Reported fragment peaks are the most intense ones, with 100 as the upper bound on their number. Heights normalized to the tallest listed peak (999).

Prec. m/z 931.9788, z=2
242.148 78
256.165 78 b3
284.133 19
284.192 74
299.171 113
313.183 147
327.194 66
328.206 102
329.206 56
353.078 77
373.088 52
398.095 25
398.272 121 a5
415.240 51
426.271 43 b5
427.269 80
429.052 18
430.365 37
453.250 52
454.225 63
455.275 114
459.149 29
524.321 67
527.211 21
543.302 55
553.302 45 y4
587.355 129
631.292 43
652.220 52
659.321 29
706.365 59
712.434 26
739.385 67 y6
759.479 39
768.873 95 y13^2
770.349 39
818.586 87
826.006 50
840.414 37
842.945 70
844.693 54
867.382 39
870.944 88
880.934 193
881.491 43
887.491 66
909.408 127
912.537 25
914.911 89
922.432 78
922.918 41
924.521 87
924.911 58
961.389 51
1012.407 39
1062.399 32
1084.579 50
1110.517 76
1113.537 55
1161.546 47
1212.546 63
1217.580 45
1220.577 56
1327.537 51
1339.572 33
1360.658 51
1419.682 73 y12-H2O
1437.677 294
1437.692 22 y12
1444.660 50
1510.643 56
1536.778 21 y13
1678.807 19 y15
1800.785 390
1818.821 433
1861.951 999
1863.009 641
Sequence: IAAAVPETEIEGERYSK
Match confidence: 90%
Could also be: n/a
Chemical formula: C81H131N21O29
Mass error: +0.5 ppm
Protein's organism: Caulobacter vibrioides
Precursor neutral mass: 1861.943 Da

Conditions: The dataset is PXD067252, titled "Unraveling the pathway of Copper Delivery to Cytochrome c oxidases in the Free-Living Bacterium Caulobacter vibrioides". Taxonomy: Caulobacter vibrioides NA1000. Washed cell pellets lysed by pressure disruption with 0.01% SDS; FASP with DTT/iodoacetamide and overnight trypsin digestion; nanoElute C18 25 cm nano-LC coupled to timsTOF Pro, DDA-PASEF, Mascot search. Sample details: strain: NA1000; material: whole cells. Protease for the digest: trypsin. The experiment used timsTOF Pro as its mass spectrometer.